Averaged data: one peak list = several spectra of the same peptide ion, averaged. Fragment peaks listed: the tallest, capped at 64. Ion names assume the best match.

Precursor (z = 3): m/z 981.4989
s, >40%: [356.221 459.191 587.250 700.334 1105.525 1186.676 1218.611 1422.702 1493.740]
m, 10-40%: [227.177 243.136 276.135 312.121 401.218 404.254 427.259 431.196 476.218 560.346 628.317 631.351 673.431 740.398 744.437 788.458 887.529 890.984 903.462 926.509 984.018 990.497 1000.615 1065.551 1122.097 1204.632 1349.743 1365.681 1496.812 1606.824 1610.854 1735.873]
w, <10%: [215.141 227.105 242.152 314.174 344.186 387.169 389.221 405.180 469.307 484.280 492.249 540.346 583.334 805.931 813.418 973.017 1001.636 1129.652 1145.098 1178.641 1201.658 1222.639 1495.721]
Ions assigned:
* 215.141 = int(EL-CO)
* 227.177 = int(IL)
* 242.152 = int(QI)
* 243.136 = int(EL)
* 276.135 = int(FQ)
* 312.121 = b_3
* 387.169 = int(EFQ-H2O)
* 389.221 = int(FQI)
* 404.254 = y_3
* 405.180 = int(EFQ)
* 431.196 = a_4
* 459.191 = b_4
* 476.218 = int(AEFQ)
* 560.346 = y_5
* 587.250 = b_5
* 673.431 = y_6
* 700.334 = b_6
* 740.398 = y_13-NH3++
* 788.458 = y_7
* 805.931 = y_14++
* 813.418 = b_7
* 887.529 = y_8
* 890.984 = y_16++
* 984.018 = y_18++
* 1000.615 = y_9
* 1065.551 = y_19++
* 1122.097 = y_20++
* 1129.652 = y_10
* 1178.641 = y_21++
* 1186.676 = y_11
* 1349.743 = y_12
* 1496.812 = y_13
* 1610.854 = y_14
Candidate: Q(pyro)AEFQILYGEGINFYGELVDLGVKEK, probability 99%
PTMs: cyclisation to pyroglutamate on Q1 | Chemical formula: C137H204N30O42 | Calculated monoisotopic mass: 2941.4749 Da | Intensity explained: 52% | Bonds covered: 18 of 25 | Source protein: Protein RecA (recA, P0A7G6) | Position in protein: 258-283 | Protein's organism: Escherichia coli | Order not shown by the fragments: Q1-E3, G9-E10, G11-I12, G22-V23, K24-K26

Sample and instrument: The sample originates from Escherichia coli. The method of fragmentation was HCD.